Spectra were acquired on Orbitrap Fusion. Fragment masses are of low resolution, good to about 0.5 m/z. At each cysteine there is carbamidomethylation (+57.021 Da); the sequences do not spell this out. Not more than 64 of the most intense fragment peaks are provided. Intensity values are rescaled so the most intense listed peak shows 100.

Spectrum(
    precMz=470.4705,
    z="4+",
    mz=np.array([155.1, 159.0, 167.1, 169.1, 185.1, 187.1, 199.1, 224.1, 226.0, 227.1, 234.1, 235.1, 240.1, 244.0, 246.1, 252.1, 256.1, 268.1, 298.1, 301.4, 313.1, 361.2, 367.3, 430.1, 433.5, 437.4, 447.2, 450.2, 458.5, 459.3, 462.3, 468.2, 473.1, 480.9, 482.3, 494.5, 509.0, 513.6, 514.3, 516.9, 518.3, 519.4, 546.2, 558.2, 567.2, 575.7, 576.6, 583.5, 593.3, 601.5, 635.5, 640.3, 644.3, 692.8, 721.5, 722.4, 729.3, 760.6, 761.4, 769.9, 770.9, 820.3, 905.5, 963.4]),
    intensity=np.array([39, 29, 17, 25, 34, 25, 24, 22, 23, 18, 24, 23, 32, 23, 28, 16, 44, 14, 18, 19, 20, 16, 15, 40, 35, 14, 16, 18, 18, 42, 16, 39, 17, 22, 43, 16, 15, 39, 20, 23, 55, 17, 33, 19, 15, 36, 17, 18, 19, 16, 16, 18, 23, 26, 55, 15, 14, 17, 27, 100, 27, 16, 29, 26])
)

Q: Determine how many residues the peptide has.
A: The peptide has 19 residues.

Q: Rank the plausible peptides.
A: ADGPPGPHDGGDR(+10)PSAEAR(+10) (0.99)

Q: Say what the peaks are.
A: 185.1 [y1]; 256.1 [y2]; 640.3 [y6]; 518.3 [y10++]; 575.7 [y11++]; 644.3 [y12++]; 430.1 [y12+++]; 692.8 [y13++]; 721.5 [y14++]; 769.9 [y15++]; 513.6 [y15+++]; 546.2 [y16+++]; 187.1 [b2]; 244.0 [b3]; 729.3 [b8]; 167.1 [y1-H2O]; 367.3 [y3-H2O]; 169.1 [b2-H2O]; 226.0 [b3-H2O]; 159.0 [a2]

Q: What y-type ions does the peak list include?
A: y1, y2, y6, y10, y11, y12, y13, y14, y15 and y16.

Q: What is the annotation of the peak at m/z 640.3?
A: It is y6 at m/z 640.3: the last 6 residues (PSAEAR), charge 1+.

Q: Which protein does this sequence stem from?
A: TBC1 domain family member 10B (TBC1D10B, Q4KMP7), residues 785 to 803.

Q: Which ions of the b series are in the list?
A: b2, b3 and b8.